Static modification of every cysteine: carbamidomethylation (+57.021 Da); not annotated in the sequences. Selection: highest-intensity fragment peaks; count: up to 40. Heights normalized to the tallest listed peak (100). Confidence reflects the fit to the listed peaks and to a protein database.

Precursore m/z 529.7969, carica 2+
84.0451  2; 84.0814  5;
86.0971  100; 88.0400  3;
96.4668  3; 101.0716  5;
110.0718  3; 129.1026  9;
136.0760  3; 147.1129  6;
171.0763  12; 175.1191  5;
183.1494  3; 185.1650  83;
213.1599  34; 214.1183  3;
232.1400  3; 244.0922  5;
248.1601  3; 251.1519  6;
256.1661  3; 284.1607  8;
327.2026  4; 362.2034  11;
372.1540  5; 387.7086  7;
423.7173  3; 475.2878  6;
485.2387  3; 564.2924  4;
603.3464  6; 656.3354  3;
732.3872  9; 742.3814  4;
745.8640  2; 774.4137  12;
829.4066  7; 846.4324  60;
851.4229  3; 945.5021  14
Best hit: IVNEQINTK, 99%
Modifications: none; Elemental formula: C45H79N13O16; Matched intensity: 81%; Cleavages seen: 8 of 8; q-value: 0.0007; Protein match: Uncharacterized protein (WBGene00306035, A0A8R1ZCL3); Protein's organism: Pristionchus pacificus; Precursor neutral mass: 1057.579 Da
Annotation:
mz,ion
84.0451,imm E-H2O
84.0814,imm K-NH3
86.0971,imm L/I
101.0716,imm Q
129.1026,y1-H2O
147.1129,y1
185.1650,a2
213.1599,b2
214.1183,int(VN)
244.0922,int(NE)
248.1601,y2
327.2026,b3
362.2034,y3
372.1540,int(NEQ)
423.7173,y7(2+)
475.2878,y4
485.2387,int(NEQI)
603.3464,y5
732.3872,y6
829.4066,y7-NH3
846.4324,y7
945.5021,y8

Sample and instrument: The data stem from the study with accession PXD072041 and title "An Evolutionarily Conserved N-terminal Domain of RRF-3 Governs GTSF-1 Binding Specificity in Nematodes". The study's record names Caenorhabditis briggsae and Pristionchus pacificus. Recorded for this sample: material: whole animals (gravid adults); genotype: wild type; treatment: IgG control (rabbit IgG); time: adult; extract: immunoprecipitation. Enzymatic digestion was performed using trypsin. Which instrument and fragmentation? Q Exactive Plus and HCD.